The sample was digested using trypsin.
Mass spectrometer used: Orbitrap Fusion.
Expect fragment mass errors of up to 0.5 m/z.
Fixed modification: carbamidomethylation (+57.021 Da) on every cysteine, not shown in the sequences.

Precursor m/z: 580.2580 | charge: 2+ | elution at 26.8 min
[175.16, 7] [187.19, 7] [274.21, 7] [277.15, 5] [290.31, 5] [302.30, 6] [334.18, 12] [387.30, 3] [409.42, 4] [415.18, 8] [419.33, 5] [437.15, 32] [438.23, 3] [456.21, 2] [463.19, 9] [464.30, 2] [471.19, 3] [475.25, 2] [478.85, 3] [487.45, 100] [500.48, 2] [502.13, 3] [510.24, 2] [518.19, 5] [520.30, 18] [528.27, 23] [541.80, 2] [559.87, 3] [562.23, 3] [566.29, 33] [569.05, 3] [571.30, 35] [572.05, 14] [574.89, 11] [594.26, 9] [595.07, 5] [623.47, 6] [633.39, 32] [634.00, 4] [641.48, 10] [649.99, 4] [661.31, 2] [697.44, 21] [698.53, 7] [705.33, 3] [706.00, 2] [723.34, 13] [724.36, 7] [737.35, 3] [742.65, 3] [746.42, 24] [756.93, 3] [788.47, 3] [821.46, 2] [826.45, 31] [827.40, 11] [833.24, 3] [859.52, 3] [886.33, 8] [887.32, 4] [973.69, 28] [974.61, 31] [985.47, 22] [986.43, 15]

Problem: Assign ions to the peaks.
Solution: y(1) (175.16), y(2) (274.21), y(3) (437.15), y(4) (566.29), y(5) (697.44), y(6) (826.45), y(7)++ (487.45), b(2) (187.19), b(3) (334.18), b(4) (463.19), b(5) (594.26), b(6) (723.34), b(7) (886.33), b(8) (985.47), y(3)-H2O (419.33), b(6)-H2O (705.33), precursor-H2O++ (571.30), precursor-NH3++ (572.05), y(3) isotope (438.23), b(4) isotope (464.30), b(5) isotope (595.07), y(5) isotope (698.53), b(6) isotope (724.36), y(6) isotope (827.40), b(7) isotope (887.32), b(8) isotope (986.43)

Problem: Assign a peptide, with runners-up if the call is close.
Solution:
- GEFEMEYVR [99%]

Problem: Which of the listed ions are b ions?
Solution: b2, b3, b4, b5, b6, b7 and b8.

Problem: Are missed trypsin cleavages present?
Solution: It has none.

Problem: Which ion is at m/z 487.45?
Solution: That's y(7)++ at m/z 487.45, in other words the last 7 residues (FEMEYVR), charge 2+.

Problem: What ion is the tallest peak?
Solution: The signal at m/z 487.45 is annotated y(7)++: the last 7 residues (FEMEYVR), charge 2+.